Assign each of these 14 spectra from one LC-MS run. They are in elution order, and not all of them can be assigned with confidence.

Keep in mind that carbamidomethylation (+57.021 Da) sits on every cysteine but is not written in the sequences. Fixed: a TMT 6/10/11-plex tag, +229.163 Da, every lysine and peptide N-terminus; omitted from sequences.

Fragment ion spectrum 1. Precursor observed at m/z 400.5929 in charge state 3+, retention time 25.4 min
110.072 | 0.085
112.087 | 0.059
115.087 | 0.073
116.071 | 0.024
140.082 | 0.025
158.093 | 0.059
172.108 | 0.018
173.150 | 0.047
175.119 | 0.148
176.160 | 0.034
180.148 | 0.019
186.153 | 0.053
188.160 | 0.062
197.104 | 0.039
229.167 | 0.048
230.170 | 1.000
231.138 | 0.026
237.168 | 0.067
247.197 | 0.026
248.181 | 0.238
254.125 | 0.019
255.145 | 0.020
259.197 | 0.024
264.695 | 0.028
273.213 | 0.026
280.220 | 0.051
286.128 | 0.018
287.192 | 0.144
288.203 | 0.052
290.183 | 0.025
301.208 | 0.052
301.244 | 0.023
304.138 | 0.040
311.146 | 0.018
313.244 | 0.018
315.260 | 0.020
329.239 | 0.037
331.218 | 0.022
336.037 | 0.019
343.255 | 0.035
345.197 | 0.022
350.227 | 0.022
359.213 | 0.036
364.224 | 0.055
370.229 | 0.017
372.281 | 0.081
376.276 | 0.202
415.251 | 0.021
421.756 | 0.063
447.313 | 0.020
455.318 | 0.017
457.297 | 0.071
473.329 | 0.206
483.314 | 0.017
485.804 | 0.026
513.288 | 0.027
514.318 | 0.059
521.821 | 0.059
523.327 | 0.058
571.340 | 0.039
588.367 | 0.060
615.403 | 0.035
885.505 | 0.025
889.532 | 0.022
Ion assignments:
ion	m/z
y1 +K	376.276
y2 +P	473.329
y2++	237.168
b1 +V	329.239
b3 +GQ	514.318
b4 +G	571.340
b5++ +R	364.224
y2-H2O	455.318
a1	301.244
imm R-NH3	112.087
cleaved tag	230.170
Best hit: VGQGRPK - 65%

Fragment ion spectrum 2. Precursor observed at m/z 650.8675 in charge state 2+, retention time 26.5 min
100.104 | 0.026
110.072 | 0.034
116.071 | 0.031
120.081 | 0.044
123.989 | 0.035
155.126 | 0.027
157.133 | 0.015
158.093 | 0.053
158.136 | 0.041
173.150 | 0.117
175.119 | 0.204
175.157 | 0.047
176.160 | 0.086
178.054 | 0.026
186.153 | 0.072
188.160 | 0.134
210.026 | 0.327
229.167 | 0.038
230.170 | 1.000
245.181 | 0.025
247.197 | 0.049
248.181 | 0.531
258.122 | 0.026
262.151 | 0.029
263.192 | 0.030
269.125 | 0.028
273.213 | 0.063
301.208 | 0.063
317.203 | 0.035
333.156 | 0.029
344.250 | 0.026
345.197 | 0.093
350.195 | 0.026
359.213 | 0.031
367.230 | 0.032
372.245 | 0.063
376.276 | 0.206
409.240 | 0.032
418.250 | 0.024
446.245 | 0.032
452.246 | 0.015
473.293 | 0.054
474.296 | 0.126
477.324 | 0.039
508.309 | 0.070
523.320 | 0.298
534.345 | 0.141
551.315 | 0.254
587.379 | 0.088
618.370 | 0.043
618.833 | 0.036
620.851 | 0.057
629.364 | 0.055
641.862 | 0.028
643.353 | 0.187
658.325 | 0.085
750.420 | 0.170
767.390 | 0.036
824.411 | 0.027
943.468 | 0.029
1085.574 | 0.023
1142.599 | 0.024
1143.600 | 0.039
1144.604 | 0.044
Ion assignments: -
Best hit: unidentified

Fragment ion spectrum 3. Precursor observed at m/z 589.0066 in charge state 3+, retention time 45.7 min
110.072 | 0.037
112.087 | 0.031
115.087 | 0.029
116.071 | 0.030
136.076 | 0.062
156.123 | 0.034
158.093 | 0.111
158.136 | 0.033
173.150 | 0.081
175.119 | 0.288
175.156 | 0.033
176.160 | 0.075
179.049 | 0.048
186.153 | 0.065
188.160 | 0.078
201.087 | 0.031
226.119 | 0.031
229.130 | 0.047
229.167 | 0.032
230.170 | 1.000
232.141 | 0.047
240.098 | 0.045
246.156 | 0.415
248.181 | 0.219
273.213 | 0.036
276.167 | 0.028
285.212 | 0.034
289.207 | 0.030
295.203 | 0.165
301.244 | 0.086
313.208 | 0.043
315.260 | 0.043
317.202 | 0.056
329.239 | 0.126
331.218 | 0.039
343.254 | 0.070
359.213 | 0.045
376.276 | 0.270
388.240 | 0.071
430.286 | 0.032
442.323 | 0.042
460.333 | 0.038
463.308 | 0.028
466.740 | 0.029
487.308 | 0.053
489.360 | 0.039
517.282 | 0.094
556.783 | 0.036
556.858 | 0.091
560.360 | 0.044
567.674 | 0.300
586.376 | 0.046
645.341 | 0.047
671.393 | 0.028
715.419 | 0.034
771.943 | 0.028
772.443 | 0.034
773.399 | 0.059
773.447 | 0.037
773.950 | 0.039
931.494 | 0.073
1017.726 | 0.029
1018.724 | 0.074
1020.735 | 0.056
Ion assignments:
ion	m/z
y1 +R	175.119
b1 +S	317.202
b2 +A	388.240
b3 +E	517.282
b4 +Q	645.341
b5 +Q	773.399
y1-NH3	158.093
a1	289.207
precursor-CH4SO+++	567.674
imm R-NH3	112.087
cleaved tag	230.170
Best hit: SAEQQLVTM[+15.9949]KR - 65%

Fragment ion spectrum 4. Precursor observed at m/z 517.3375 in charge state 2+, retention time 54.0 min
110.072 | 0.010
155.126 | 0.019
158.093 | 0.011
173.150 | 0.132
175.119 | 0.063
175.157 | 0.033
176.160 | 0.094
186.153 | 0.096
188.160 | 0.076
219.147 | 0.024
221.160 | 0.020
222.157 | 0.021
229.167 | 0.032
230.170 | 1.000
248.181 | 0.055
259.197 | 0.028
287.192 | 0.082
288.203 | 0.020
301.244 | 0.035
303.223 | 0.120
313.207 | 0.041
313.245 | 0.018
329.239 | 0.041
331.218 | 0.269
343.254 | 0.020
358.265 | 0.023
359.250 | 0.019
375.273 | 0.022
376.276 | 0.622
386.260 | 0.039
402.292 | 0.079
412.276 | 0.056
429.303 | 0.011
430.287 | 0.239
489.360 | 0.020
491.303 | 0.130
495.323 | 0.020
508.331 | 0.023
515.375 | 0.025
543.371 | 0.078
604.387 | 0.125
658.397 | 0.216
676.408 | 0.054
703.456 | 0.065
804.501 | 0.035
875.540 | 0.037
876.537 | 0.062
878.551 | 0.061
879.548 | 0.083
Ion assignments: -
Best hit: no confident match

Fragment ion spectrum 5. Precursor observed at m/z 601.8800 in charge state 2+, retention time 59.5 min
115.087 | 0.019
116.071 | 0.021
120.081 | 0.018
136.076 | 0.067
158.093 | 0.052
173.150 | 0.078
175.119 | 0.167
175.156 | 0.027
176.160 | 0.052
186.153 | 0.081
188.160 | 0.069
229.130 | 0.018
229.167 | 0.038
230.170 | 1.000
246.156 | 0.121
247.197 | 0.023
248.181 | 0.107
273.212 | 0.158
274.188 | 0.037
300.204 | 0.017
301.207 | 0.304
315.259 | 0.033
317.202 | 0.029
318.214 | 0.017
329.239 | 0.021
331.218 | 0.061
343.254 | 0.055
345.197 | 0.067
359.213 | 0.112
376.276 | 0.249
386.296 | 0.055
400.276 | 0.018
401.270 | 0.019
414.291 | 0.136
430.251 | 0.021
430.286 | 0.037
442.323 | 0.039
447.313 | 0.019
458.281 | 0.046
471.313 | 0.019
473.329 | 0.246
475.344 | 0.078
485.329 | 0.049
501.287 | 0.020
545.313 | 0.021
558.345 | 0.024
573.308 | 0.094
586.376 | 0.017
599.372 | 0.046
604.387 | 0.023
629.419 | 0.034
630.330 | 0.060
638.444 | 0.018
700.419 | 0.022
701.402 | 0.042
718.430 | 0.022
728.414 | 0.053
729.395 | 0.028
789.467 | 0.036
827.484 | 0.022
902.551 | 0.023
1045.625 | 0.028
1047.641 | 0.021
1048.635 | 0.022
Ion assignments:
ion	m/z
y1 +K	376.276
y2 +V	475.344
y3 +E	604.387
y4 +N	718.430
y5 +A	789.467
y6 +I	902.551
b1 +A	301.207
b2 +I	414.291
b3 +A	485.329
b4 +N	599.372
b5 +E	728.414
b6 +V	827.484
y3-H2O	586.376
y4-H2O	700.419
y4-NH3	701.402
a1	273.212
a2	386.296
cleaved tag	230.170
Best hit: AIANEVK - 90%
Formula: C48[13C]8H97N11[15N]2O15
Precursor mass error: +1.5 ppm
Intensity explained: 51%
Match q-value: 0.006
From protein: Cell division cycle protein 48 (EMIHUDRAFT_461250, R1E8X3)
Residues: 518-524

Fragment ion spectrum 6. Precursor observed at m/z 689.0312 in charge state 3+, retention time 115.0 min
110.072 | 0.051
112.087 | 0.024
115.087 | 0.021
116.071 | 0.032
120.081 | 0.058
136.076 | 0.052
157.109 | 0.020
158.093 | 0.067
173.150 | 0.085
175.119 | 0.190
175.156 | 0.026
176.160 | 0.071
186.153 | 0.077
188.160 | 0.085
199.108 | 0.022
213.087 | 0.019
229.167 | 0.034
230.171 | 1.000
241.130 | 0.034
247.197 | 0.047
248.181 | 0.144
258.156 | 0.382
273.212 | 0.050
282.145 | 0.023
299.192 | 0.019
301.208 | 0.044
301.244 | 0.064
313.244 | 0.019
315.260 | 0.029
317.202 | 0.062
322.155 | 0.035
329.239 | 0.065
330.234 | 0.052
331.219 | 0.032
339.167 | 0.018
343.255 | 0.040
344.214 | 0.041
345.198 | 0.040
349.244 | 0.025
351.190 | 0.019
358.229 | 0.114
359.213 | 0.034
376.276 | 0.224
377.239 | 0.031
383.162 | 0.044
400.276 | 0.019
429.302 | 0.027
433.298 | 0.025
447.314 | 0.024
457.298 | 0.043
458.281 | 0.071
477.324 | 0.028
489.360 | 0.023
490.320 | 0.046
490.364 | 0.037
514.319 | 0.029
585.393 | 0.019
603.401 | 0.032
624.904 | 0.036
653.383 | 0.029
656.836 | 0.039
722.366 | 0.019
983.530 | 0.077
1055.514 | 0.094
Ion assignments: -
Best hit: none found

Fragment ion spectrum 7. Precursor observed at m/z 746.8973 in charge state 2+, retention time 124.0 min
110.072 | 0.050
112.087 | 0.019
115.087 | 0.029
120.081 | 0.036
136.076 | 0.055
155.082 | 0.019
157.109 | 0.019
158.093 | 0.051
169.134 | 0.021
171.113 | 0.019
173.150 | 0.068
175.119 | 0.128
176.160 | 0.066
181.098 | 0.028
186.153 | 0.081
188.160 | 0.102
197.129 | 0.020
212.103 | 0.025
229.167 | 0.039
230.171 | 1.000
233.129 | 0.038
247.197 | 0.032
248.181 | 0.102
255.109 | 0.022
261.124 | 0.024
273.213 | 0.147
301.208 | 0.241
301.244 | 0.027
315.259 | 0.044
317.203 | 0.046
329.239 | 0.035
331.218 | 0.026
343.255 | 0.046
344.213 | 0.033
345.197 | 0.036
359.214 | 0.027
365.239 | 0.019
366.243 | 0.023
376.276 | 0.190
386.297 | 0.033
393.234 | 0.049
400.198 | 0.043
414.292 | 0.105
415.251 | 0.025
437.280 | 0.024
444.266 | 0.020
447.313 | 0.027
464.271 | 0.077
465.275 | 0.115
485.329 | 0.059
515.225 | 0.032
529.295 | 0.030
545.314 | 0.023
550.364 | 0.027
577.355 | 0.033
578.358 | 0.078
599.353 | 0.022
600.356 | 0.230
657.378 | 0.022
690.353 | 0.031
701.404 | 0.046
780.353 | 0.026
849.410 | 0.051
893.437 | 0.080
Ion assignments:
ion	m/z
y7	893.437
b1 +A	301.208
b2 +L	414.292
b3 +A	485.329
b4 +D	600.356
b5 +T	701.404
a1	273.213
a2	386.297
imm R-NH3	112.087
imm Y	136.076
cleaved tag	230.171
Best hit: ALADTPYRDEL - 55%

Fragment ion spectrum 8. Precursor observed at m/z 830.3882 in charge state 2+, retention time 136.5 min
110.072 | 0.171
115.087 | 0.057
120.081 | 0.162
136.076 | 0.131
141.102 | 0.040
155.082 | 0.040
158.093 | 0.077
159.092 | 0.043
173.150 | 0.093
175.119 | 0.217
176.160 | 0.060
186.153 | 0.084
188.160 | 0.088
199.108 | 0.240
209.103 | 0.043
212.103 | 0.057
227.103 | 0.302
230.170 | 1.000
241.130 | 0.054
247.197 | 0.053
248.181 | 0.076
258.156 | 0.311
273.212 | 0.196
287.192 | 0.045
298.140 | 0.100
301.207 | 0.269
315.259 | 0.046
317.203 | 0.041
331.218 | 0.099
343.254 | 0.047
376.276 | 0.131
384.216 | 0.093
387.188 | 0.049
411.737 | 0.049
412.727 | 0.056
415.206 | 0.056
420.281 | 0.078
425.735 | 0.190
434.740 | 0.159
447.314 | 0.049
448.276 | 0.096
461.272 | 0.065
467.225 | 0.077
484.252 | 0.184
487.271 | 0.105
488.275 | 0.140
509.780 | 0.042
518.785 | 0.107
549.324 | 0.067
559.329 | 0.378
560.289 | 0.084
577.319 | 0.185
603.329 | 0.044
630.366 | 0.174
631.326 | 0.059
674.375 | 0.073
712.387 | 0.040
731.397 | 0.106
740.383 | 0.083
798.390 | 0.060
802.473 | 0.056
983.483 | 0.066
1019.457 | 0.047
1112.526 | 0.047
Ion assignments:
ion	m/z
y1 +R	175.119
b1 +A	301.207
b2 +F	448.276
b3 +E	577.319
b4 +Y	740.383
b6 +WG	983.483
b7 +E	1112.526
y1-NH3	158.093
y2-CH4SO	258.156
y4-CH4SO	484.252
y8-CH4SO	1019.457
a1	273.212
a2	420.281
a3	549.324
a4	712.387
precursor-CH4SO++	798.390
imm F	120.081
imm Y	136.076
imm W	159.092
cleaved tag	230.170
Best hit: AFEYWGEPEM[+15.9949]R - 85%
Formula: C73[13C]4H107N16[15N]O22S
Precursor mass error: +1.0 ppm
Intensity explained: 45%
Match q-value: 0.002

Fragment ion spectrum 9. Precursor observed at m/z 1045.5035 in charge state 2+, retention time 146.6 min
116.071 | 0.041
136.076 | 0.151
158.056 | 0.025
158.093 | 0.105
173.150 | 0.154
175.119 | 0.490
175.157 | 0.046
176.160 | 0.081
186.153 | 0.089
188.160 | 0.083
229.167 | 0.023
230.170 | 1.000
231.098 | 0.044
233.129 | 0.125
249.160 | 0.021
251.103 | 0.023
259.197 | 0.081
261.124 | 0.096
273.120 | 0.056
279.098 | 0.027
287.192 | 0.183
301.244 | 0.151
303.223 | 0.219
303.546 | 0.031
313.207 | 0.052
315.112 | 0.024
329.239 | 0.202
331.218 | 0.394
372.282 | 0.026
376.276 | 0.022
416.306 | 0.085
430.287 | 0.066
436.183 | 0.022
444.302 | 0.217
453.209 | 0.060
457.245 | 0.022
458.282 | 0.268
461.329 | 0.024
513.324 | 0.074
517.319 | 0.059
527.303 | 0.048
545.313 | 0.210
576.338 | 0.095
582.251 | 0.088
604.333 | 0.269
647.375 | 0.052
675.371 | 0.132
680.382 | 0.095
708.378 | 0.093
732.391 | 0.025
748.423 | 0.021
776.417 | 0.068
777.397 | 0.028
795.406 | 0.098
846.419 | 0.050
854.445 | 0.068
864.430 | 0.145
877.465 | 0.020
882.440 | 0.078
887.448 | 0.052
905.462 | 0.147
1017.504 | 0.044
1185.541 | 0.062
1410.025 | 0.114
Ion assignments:
ion	m/z
y1 +R	175.119
y3 +YD	453.209
y4 +E	582.251
y9	1185.541
b1 +T	331.218
b2 +L	444.302
b3 +C	604.333
b4 +A	675.371
b5 +T	776.417
b6 +E	905.462
y1-NH3	158.093
y2-NH3	273.120
y3-NH3	436.183
b6-H2O	887.448
a1	303.223
a2	416.306
a3	576.338
a4	647.375
a5	748.423
a6	877.465
imm Y	136.076
cleaved tag	230.170
Best hit: TLCATEPYLTEEYDR - 99%
Formula: C88[13C]4H141N20[15N]O32S
Precursor mass error: +2.3 ppm
Intensity explained: 54%
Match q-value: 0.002

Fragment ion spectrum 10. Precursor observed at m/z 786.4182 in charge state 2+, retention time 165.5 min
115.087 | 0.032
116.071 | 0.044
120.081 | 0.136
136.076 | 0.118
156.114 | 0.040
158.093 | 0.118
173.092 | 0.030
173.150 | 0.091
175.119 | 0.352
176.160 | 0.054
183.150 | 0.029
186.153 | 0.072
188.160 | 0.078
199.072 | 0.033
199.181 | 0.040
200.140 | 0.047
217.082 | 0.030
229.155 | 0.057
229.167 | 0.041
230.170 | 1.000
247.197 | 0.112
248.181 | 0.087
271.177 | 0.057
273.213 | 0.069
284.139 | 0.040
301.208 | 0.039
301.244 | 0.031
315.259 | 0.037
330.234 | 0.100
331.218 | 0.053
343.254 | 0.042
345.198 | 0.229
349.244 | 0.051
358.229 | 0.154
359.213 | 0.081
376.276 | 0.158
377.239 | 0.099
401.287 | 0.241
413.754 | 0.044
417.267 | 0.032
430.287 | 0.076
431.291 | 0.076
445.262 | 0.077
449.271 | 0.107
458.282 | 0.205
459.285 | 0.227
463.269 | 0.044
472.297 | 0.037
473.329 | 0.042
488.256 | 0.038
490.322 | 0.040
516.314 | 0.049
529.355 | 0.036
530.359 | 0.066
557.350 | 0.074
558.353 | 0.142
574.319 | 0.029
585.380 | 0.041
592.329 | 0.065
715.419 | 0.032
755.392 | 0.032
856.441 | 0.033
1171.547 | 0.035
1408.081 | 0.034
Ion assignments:
ion	m/z
y1 +R	175.119
y3 +LL	401.287
y4 +D	516.314
b1 +Q	358.229
b2 +S	445.262
b3 +F	592.329
b4 +Y	755.392
b5 +T	856.441
b8 +AED	1171.547
y1-NH3	158.093
y2-NH3	271.177
b3-H2O	574.319
a1	330.234
a2	417.267
imm F	120.081
imm Y	136.076
cleaved tag	230.170
Best hit: QSFYTAEDLLR - 95%
Formula: C68[13C]4H111N16[15N]O22
Precursor mass error: +1.5 ppm
Intensity explained: 45%
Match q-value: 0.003

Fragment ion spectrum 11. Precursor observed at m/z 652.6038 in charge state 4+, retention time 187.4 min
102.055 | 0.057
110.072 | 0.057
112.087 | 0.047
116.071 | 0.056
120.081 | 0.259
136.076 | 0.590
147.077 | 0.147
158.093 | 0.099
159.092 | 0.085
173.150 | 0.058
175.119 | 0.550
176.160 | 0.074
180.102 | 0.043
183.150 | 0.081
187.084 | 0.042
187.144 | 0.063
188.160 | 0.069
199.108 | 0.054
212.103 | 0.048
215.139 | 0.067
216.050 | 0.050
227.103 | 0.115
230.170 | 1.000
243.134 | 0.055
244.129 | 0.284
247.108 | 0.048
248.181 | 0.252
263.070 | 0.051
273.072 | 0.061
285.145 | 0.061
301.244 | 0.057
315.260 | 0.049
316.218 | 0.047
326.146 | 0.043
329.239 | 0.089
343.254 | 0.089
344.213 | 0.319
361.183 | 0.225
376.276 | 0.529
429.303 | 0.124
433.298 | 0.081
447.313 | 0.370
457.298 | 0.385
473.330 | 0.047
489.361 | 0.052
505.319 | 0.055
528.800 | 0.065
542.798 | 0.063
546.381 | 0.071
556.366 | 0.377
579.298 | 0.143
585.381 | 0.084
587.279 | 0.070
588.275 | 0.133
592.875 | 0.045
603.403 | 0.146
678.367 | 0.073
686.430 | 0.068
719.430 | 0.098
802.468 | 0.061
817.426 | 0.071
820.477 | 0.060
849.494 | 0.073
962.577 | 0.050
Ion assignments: -
Best hit: none found

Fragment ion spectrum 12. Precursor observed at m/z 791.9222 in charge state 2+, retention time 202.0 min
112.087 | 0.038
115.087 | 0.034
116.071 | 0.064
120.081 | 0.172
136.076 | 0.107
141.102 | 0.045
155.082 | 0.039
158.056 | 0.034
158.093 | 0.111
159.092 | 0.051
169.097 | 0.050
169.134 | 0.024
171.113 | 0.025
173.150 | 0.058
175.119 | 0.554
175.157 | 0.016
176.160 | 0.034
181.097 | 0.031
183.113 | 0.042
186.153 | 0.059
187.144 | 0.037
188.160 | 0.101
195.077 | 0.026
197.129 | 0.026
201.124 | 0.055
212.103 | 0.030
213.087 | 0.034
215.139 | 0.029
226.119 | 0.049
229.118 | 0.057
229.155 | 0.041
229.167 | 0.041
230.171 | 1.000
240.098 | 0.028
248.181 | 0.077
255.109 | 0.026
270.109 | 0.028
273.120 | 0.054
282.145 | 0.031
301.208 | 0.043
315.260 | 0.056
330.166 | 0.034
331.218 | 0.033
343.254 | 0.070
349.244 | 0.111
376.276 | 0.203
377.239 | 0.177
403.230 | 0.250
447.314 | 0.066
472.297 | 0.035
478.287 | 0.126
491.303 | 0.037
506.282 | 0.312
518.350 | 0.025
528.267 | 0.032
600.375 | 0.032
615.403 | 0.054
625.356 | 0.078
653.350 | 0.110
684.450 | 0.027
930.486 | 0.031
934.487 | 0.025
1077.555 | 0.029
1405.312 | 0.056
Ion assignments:
ion	m/z
y1 +R	175.119
y3 +LD	403.230
y8	930.486
y9 +F	1077.555
b1 +F	377.239
b2 +E	506.282
b3 +F	653.350
y1-NH3	158.093
y2-NH3	273.120
b6-H2O	934.487
a1	349.244
a2	478.287
a3	625.356
internal TLD	330.166
internal PTTLD	528.267
imm R-NH3	112.087
imm F	120.081
cleaved tag	230.171
Best hit: FEFPTTLDLDR - 65%

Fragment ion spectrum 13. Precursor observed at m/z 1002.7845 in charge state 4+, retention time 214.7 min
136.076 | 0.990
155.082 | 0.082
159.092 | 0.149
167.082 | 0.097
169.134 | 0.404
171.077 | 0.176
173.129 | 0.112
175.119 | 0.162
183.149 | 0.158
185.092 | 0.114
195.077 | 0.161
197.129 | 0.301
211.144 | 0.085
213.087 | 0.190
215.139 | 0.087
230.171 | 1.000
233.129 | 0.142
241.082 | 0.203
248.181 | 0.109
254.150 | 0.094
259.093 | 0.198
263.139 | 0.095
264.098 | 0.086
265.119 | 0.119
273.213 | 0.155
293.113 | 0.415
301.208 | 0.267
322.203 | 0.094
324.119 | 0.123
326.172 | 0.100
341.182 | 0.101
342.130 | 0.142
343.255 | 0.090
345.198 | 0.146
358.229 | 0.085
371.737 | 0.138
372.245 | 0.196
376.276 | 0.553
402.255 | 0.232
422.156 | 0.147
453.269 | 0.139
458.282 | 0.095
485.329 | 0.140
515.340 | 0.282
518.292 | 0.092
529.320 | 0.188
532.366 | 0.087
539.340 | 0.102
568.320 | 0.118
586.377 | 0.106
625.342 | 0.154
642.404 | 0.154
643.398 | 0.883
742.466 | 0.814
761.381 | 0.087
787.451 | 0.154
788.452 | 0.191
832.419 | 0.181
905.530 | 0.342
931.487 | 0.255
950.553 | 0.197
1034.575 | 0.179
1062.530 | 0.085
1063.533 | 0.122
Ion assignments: -
Best hit: no reliable match

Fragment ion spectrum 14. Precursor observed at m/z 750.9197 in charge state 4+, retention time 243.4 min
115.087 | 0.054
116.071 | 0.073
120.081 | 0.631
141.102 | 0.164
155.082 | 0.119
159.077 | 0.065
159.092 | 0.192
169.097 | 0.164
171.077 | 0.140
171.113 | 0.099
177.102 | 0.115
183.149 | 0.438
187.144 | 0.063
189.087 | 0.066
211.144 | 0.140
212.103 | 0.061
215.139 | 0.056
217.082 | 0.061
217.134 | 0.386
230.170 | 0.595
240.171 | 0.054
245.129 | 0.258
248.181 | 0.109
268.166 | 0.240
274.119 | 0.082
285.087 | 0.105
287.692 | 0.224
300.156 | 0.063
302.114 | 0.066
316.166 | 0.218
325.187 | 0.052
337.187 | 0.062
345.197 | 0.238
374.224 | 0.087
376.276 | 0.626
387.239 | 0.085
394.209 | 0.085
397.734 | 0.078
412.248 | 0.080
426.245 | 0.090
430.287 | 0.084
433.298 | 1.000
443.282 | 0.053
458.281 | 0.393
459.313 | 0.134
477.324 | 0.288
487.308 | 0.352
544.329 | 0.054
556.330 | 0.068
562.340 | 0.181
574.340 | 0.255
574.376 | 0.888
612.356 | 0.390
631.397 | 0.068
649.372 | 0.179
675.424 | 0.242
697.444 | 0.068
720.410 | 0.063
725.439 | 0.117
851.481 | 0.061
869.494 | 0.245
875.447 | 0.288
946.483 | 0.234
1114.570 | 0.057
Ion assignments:
ion	m/z
y1 +K	376.276
y2 +T	477.324
y3 +P	574.376
y3++	287.692
y4 +T	675.424
y8++	544.329
b2 +SG	374.224
b3 +L	487.308
b4 +S	574.340
b6 +WD	875.447
b7 +A	946.483
b9 +PA	1114.570
b4-H2O	556.330
a3	459.313
internal LAD	300.156
internal APF	316.166
internal APAP	337.187
imm F	120.081
imm W	159.092
cleaved tag	230.170
Best hit: SGLSWDAPAPFAAGATLADALLTPTK - 90%
Formula: C132[13C]8H220N30[15N]2O40
Precursor mass error: +4.1 ppm
Intensity explained: 45%
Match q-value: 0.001

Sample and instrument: Material from Emiliania huxleyi was analysed. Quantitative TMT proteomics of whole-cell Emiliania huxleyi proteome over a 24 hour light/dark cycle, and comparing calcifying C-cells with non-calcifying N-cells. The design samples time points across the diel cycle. Cells sonicated in SDS buffer, FASP/on-filter tryptic digest, TMT labelling, C18 desalting; nanoLC (EASY-nLC 1000, C18, 4 h gradient) on Q Exactive HF. Protease: trypsin. Fragment spectra were generated by HCD and measured on Q Exactive HF.